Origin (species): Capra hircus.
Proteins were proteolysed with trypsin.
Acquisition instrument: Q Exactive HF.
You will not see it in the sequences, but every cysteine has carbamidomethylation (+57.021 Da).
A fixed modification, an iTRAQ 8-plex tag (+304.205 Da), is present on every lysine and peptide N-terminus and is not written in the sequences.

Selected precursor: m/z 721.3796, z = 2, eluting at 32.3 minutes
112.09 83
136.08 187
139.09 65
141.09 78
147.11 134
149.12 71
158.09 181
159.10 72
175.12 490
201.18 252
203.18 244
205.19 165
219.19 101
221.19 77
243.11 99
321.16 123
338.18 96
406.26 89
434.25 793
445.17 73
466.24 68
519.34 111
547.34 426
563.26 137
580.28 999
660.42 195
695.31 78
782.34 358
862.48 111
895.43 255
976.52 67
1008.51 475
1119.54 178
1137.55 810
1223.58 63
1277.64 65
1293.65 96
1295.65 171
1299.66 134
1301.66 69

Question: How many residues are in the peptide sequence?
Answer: It contains 9 residues.

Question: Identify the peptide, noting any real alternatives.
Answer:
1. ELISDNQYR | 0.99

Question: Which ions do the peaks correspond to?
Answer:
* 175.12 = y(1)
* 338.18 = y(2)
* 466.24 = y(3)
* 580.28 = y(4)
* 695.31 = y(5)
* 782.34 = y(6)
* 895.43 = y(7)
* 1008.51 = y(8)
* 434.25 = b(1)
* 547.34 = b(2)
* 660.42 = b(3)
* 862.48 = b(5)
* 976.52 = b(6)
* 158.09 = y(1)-NH3
* 321.16 = y(2)-NH3
* 563.26 = y(4)-NH3
* 406.26 = a(1)
* 519.34 = a(2)
* 243.11 = int. NQ
* 445.17 = int. SDNQ
* 112.09 = imm. R-NH3
* 136.08 = imm. Y